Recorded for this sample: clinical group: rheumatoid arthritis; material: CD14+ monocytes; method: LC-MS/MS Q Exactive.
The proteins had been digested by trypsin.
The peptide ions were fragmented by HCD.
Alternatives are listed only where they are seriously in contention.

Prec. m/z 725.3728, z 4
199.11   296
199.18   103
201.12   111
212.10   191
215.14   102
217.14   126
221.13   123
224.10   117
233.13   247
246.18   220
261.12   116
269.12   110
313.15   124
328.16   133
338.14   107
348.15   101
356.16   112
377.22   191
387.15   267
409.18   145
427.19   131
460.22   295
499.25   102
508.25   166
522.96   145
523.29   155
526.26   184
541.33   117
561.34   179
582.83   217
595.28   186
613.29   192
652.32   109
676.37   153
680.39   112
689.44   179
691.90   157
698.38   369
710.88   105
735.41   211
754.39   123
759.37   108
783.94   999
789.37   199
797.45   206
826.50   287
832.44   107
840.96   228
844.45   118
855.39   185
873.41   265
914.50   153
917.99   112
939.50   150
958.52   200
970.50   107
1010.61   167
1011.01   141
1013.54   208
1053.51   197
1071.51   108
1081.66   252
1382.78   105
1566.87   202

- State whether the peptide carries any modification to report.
  No reportable modification.

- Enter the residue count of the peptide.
  29 residues long.

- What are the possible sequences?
  GGPGSAVSPYPTFNPSSDVAALHKAIMVK
Assignment confidence: 0.99

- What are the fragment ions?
  246.18 → y2
377.22 → y3
561.34 → y5
689.44 → y6
826.50 → y7
1010.61 → y9
1081.66 → y10
541.33 → y10^2
1382.78 → y13
691.90 → y13^2
735.41 → y14^2
1566.87 → y15
783.94 → y15^2
522.96 → y15^3
840.96 → y16^2
914.50 → y17^2
1013.54 → y19^2
212.10 → b3
269.12 → b4
356.16 → b5
427.19 → b6
526.26 → b7
613.29 → b8
873.41 → b10
1071.51 → b12
832.44 → y16-NH3^2
338.14 → b5-H2O
409.18 → b6-H2O
508.25 → b7-H2O
595.28 → b8-H2O
855.39 → b10-H2O
1053.51 → b12-H2O
328.16 → a5
199.11 → internal PT
233.13 → internal PY-CO
261.12 → internal PY
313.15 → internal PGSA
348.15 → internal SPY
387.15 → internal PSSD
460.22 → internal PTFN
499.25 → internal PGSAVS
523.29 → y15^3 13C

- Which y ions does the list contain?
  y2, y3, y5, y6, y7, y9, y10, y13, y14, y15, y16, y17 and y19.

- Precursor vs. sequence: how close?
  Calc. m/z 725.3759, error -4.3 ppm.

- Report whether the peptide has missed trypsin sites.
  1 missed, following K24.